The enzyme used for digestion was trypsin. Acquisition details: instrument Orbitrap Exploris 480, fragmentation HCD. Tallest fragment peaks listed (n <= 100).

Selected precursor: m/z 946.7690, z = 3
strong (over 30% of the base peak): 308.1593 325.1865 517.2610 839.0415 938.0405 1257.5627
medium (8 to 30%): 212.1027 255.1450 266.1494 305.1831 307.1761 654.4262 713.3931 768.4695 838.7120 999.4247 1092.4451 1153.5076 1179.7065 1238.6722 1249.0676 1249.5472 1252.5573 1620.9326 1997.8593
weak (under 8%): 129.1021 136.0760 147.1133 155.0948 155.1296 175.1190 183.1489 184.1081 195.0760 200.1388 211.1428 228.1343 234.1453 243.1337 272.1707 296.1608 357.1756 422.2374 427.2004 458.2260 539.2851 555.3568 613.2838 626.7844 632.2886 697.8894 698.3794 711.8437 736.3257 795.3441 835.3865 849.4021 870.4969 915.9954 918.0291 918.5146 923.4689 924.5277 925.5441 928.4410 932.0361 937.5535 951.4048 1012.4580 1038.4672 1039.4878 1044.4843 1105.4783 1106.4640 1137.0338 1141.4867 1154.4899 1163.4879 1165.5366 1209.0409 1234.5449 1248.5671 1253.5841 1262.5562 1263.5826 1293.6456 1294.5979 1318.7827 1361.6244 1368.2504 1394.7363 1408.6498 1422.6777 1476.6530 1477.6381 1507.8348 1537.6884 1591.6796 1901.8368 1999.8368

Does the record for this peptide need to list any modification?
No, none to report.

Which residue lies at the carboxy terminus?
Lysine [K].

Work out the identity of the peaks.
129.1021 = y1-H2O | 136.0760 = immonium Y | 147.1133 = y1 | 183.1489 = internal PI-CO | 184.1081 = a2 | 195.0760 = b2-NH3 | 211.1428 = internal PI | 212.1027 = b2 | 234.1453 = y2 | 296.1608 = internal PPT | 305.1831 = y3 | 307.1761 = b3-H2O | 308.1593 = b3-NH3 | 325.1865 = b3 | 422.2374 = b4 | 427.2004 = internal PPTM | 517.2610 = y5 | 613.2838 = internal PPTMW | 626.7844 = y11 2+ | 632.2886 = y6 | 711.8437 = y13 2+ | 795.3441 = y7 | 838.7120 = y22 3+ | 839.0415 = y22 3+ M+1 | 951.4048 = y17 2+ | 1038.4672 = y9 | 1153.5076 = y10 | 1209.0409 = y21 2+ | 1234.5449 = y11-H2O | 1248.5671 = y22-H2O 2+ | 1249.0676 = y22-NH3 2+ | 1252.5573 = y11 | 1257.5627 = y22 2+ | 1422.6777 = y13 | 1537.6884 = y14 | 1901.8368 = y17

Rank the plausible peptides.
NPIPPTMWSYNDAVVDDKYDPDASK
ID confidence: 0.99
Apparently also in the isolation window: NLETVRPIVSEVGLLPR (2+), giving 175.1190 = y1 | 228.1343 = b2 | 272.1707 = y2 | 357.1756 = b3 | 458.2260 = b4 | 555.3568 = y5 | 654.4262 = y6 | 713.3931 = b6 | 1179.7065 = y11 | 1238.6722 = b11 | 1620.9326 = b15